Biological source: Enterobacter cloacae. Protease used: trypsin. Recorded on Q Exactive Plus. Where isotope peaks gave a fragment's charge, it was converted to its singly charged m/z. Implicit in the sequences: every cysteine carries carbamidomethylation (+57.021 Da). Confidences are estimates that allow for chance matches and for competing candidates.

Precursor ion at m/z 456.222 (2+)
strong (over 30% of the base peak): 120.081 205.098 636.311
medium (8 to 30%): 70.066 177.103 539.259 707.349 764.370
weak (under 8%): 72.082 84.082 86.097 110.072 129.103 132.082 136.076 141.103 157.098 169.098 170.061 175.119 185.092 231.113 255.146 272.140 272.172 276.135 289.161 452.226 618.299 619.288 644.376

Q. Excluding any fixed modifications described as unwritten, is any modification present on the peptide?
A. No, none to report.

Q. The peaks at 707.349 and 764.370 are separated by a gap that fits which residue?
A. The gap is 57.021, which matches glycine (G), residue mass 57.021.

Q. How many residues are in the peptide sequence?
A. It has 8 residues.

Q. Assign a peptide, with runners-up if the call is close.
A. FGAPSYNR [0.99]

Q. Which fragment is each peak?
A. 70.066 = imm. P; 120.081 = imm. F; 136.076 = imm. Y; 141.103 = int. AP-CO; 157.098 = int. PS-CO; 169.098 = int. AP; 175.119 = y1; 177.103 = a2; 185.092 = int. PS; 205.098 = b2; 272.140 = y2-NH3; 276.135 = b3; 289.161 = y2; 452.226 = y3; 539.259 = y4; 618.299 = y5-H2O; 619.288 = y5-NH3; 636.311 = y5; 707.349 = y6; 764.370 = y7

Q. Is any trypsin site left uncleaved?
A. None.